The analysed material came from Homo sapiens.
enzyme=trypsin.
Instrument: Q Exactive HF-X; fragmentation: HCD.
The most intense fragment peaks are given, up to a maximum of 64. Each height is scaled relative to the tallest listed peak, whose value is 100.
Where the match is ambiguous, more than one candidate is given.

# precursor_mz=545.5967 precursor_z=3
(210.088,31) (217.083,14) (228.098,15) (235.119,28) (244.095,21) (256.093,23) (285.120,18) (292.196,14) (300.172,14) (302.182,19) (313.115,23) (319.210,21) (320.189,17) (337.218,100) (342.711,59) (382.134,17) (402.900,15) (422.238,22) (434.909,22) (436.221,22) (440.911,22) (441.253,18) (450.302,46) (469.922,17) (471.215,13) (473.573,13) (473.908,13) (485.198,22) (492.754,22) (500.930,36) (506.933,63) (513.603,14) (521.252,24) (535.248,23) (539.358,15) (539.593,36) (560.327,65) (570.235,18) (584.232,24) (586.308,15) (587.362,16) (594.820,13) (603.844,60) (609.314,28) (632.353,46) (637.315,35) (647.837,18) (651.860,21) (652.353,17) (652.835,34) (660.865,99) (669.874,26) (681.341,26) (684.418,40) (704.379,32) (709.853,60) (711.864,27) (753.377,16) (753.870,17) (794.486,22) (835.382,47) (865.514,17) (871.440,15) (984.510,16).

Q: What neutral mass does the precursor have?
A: 1633.768 Da, calculated as (m/z − 1.00728) × 3.

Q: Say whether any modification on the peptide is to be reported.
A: Yes, the peptide carries a heavy SILAC label on R8, phosphorylation on S9 and a SILAC label on K14.

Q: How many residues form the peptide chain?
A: 14 amino acid residues.

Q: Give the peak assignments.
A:
* 337.218 = y2
* 660.865 = y12-H3PO4 2+
* 560.327 = y9-H3PO4 2+
* 603.844 = y10-H3PO4 2+
* 709.853 = y12 2+
* 342.711 = y5 2+
* 450.302 = y3
* 632.353 = y11-H3PO4 2+
* 684.418 = y5
* 539.593 = p-H2O 3+
* 652.835 = y10 2+
* 704.379 = y13-H3PO4 2+
* 609.314 = y9 2+
* 235.119 = internal PH
* 681.341 = y11 2+
* 584.232 = b11-H2O 2+
* 256.093 = b3-H2O
* 313.115 = b4-H2O
* 319.210 = y2-H2O
* 320.189 = y2-NH3
* 587.362 = y4
* 753.377 = y13 2+
* 300.172 = internal LW
* 217.083 = b2
* 473.908 = y12 3+ isotope
* 473.573 = y12 3+

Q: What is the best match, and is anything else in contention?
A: ESGGSGFR[Label:13C(6)]S[Phospho]PHLWK[Label:2H(4)]
Conf.: 99%